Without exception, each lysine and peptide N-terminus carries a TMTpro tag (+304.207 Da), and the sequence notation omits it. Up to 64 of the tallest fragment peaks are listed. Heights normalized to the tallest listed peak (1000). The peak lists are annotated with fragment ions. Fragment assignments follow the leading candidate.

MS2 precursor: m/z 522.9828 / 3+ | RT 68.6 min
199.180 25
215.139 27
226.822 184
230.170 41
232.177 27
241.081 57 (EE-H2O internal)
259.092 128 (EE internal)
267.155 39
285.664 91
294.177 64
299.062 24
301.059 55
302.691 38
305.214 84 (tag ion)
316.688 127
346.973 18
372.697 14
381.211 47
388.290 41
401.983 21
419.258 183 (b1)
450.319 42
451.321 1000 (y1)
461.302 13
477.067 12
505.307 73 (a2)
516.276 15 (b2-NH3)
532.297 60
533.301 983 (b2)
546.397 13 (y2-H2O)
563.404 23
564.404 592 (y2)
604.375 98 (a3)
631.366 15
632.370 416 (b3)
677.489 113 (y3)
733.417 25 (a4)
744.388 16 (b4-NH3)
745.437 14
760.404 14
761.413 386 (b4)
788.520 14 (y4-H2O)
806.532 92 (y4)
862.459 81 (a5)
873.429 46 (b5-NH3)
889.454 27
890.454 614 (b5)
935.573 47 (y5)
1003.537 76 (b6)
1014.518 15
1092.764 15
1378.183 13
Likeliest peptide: NNVEELLK
Estimated probability: 0.75
Runners-up: NNVEELIK, 0.20
These differ only by I and L, which have the same mass.

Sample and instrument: Cleaved with trypsin. The instrument was Orbitrap Fusion Lumos.